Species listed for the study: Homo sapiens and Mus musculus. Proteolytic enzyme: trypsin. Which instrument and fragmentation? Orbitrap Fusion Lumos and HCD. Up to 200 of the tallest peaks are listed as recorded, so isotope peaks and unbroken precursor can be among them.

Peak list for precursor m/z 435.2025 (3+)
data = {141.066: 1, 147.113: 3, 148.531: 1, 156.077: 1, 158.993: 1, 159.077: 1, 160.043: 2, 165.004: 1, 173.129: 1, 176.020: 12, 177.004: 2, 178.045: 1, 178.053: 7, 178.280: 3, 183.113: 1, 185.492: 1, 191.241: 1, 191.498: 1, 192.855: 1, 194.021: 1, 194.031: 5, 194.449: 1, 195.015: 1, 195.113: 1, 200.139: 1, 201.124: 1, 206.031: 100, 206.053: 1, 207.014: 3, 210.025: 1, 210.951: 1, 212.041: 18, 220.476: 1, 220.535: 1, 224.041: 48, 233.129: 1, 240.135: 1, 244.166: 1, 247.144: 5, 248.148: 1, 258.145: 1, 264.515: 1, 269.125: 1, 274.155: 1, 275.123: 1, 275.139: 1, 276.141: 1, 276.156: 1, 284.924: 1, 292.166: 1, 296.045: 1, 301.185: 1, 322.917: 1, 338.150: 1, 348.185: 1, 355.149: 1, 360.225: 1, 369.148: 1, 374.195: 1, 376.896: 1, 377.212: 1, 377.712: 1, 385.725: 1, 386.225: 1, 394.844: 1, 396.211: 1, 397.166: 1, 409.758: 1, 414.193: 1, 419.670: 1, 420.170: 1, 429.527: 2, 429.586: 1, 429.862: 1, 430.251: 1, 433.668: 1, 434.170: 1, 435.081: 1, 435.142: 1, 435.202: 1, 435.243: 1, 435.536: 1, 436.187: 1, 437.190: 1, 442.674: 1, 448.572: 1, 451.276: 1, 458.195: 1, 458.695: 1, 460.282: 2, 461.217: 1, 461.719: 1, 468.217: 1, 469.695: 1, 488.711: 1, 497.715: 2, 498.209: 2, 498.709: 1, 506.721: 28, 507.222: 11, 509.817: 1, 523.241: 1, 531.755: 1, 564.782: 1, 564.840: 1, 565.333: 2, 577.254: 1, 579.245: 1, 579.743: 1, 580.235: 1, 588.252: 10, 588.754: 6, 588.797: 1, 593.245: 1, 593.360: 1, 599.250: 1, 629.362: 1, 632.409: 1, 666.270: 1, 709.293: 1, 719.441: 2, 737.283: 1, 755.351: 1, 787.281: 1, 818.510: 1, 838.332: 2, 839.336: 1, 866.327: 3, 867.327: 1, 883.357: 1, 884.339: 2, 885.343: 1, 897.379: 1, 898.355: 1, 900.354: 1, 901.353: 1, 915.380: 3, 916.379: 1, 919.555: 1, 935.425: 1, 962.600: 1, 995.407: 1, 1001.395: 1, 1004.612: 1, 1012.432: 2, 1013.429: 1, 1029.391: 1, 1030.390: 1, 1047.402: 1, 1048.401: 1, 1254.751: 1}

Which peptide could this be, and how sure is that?
KYPC[Carbamidomethyl]RYC[Carbamidomethyl]EK
ID confidence: 99%

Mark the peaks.
y(1) (147.113); b(3)++ (195.113); y(2)-H2O (258.145); b(2)-H2O (274.155); b(2)-NH3 (275.139); b(2)-NH3 13C (276.141); y(2) (276.156); b(2) (292.166); y(7)+++ (338.150); precursor-NH3+++ (429.527); precursor-NH3+++ 13C (429.862); precursor+++ (435.202); precursor+++ 13C (435.536); y(6)++ (458.195); y(6)++ 13C (458.695); y(7)-H2O++ (497.715); y(7)-NH3++ (498.209); y(7)-NH3++ 13C (498.709); y(7)++ (506.721); y(7)++ 13C (507.222); b(8)++ (579.245); y(8)-NH3++ (579.743); y(8)++ (588.252); y(8)++ 13C (588.754); y(4) (599.250); y(5) (755.351); y(6)-H2O (897.379); y(6)-NH3 (898.355); y(6) (915.380); y(6) 13C (916.379); y(7)-NH3 (995.407); y(7) (1012.432); y(7) 13C (1013.429)